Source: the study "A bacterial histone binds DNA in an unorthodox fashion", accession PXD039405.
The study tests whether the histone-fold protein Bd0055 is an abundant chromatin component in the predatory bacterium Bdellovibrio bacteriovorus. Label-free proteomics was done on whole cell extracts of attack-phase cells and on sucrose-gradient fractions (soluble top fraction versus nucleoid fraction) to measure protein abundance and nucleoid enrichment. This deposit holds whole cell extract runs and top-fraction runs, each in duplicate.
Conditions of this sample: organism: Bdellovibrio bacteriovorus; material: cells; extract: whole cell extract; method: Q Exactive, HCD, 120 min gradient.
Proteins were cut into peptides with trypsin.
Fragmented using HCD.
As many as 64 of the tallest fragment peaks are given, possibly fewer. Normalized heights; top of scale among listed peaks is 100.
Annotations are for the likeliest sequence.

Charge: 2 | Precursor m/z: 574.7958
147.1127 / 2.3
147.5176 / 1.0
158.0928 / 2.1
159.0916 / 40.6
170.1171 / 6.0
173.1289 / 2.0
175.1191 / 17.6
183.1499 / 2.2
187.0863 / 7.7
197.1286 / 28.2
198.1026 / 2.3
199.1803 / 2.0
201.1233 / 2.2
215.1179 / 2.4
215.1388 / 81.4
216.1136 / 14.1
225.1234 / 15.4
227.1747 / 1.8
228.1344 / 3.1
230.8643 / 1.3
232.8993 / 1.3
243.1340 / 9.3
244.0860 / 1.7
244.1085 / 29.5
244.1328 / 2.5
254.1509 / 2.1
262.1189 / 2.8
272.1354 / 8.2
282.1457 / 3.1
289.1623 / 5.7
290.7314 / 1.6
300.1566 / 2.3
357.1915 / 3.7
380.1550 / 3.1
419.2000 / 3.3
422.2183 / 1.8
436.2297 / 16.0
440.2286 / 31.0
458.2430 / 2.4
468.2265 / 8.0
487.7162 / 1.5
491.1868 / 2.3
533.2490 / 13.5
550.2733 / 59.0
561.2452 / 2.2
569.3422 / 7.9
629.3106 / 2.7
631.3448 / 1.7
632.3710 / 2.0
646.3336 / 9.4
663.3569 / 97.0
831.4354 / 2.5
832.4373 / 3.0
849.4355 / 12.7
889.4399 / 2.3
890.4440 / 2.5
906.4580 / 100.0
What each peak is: 175.12 y1, 289.16 y2, 436.23 y3, 550.27 y4, 663.36 y5, 849.44 y6, 906.46 y7, 243.13 b2, 300.16 b3, 158.09 y1-17, 272.14 y2-17, 419.20 y3-17, 533.25 y4-17, 646.33 y5-17, 889.44 y7-17, 225.12 b2-18, 282.15 b3-18, 468.23 b4-18, 215.14 a2, 216.11 int(GW-28), 228.13 int(LN), 244.11 int(GW), 262.12 int(NF), 357.19 int(IGW), 159.09 Imm-W, 890.44 y7-17 iso1
Leading candidate: EIGWLNFNR
ID confidence: 99%
Mods: none
Precursor mass error: -0.3 ppm
Cleavages seen: 7 of 8
Source protein: Polyphosphate kinase (ppk, A0A1Z3NAR5)
Protein positions: 38-46
Protein's organism: Bdellovibrio bacteriovorus
Residues the ladder does not order: E1-I2